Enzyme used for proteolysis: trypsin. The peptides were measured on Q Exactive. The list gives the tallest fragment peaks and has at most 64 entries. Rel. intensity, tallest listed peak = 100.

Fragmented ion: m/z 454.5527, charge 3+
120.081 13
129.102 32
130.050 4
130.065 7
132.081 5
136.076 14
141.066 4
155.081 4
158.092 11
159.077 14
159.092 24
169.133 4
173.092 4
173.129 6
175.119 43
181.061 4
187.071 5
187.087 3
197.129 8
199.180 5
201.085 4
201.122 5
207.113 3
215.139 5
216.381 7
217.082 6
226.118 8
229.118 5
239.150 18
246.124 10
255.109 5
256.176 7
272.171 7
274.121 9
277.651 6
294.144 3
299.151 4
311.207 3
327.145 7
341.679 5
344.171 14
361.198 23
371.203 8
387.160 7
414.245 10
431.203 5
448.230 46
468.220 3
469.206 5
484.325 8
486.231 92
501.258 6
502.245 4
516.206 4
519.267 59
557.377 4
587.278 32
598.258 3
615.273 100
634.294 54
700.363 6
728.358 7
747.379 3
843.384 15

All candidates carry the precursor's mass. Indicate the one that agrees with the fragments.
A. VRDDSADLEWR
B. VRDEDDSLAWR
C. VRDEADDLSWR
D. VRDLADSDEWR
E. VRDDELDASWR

E, which is VRDDELDASWR.

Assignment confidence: almost certain
Annotated peaks: 175.119 (y1) | 361.198 (y2) | 448.230 (y3) | 519.267 (y4) | 634.294 (y5) | 747.379 (y6) | 256.176 (b2) | 371.203 (b3) | 486.231 (b4) | 615.273 (b5) | 728.358 (b6) | 843.384 (b7) | 158.092 (y1-NH3) | 344.171 (y2-NH3) | 431.203 (y3-NH3) | 501.258 (y4-H2O) | 502.245 (y4-NH3) | 239.150 (b2-NH3) | 120.081 (b2-NH3++) | 468.220 (b4-H2O) | 469.206 (b4-NH3) | 587.278 (a5) | 700.363 (a6) | 141.066 (internal AS-H2O) | 159.077 (internal AS) | 187.071 (internal DA) | 201.122 (internal LD-CO) | 229.118 (internal LD) | 246.124 (internal SW-CO) | 274.121 (internal SW) | 387.160 (internal RDD) | 516.206 (internal RDDE) | 159.092 (imm(W))